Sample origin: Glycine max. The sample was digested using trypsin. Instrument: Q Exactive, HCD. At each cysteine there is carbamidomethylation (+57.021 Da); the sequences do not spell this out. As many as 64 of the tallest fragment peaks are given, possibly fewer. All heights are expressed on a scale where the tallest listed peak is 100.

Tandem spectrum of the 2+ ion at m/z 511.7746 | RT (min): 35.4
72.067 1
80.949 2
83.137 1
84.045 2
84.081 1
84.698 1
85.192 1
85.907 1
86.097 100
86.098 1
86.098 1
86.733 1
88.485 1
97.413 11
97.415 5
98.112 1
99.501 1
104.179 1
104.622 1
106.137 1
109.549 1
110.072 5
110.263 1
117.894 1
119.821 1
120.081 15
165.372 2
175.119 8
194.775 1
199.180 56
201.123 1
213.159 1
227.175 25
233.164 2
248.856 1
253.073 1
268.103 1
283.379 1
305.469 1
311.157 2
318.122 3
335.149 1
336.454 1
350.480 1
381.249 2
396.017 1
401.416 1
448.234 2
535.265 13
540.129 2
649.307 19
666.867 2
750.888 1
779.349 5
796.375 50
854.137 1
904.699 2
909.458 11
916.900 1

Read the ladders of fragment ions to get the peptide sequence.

Precursor m/z = 511.7746, charge = 2+, neutral mass = 1021.535 Da.

Series: y; read from: C-terminus; start: water plus a proton (19.018):
y1 175.119: +156.101 = R
y2 335.149: +160.030 = C(+57.02)
y3 448.234: +113.085 = L/I
y4 535.265: +87.031 = S
y5 649.307: +114.042 = N
y6 796.375: +147.068 = F
y7 909.458: +113.083 = L/I
End of the y ladder to MH+: 113.08 = L/I

The peptide in the match is ILFNSLCR, at 1021.538 Da by calculation. Telling L from I takes more than these masses.

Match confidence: 0.99
Annotated peaks:
imm. L/I 86.097
imm. F 120.081
y1 175.119
a2 199.180
int. SL 201.123
b2 227.175
y2-NH3 318.122
y2 335.149
y3 448.234
y4 535.265
y5 649.307
y6-NH3 779.349
y6 796.375
y7 909.458